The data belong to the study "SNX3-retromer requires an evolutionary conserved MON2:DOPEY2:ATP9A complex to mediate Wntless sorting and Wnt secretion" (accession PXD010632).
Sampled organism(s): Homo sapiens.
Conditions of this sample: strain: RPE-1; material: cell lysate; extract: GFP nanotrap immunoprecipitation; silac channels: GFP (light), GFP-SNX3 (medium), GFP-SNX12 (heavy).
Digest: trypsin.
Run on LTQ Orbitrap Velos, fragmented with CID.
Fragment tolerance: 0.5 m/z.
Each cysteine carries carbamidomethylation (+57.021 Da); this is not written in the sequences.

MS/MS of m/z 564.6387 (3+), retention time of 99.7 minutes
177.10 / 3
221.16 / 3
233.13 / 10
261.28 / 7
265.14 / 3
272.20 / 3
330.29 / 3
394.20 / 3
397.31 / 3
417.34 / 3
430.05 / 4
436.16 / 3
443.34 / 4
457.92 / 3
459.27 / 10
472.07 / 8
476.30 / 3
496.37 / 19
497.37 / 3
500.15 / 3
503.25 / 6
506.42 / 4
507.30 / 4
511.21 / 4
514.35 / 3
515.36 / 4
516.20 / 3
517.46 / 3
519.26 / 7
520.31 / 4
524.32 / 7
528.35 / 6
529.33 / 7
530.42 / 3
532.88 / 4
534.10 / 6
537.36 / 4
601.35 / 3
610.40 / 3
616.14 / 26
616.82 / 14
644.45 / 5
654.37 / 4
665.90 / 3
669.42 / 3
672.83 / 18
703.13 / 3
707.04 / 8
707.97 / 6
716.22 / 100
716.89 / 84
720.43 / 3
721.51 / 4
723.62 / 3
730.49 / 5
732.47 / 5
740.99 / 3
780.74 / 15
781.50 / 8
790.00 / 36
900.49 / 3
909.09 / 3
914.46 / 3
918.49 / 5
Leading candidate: IFSIIAEGEMHEAIK[Label:2H(4)] (confidence 0.99)
Chemical formula: C76H118[2H]4N18O23S | Intensity explained: 40% | Backbone bonds with an ion: 8 of 14 | Protein: Importin-5 (IPO5, O00410) | Protein positions: 1038-1052 | Organism: Homo sapiens | Order not shown by the fragments: I5-A6, G8-E9, H11-K15
Interpreted peaks: 716.22: y13^2 | 790.00: y14^2 | 616.14: y11^2 | 672.83: y12^2 | 233.13: a2 or y4^2 | 472.07: b9-H2O^2 or y13-H2O^3 | 261.28: b2 | 524.32: y9^2 | 732.47: y6 | 918.49: y8 | 601.35: y5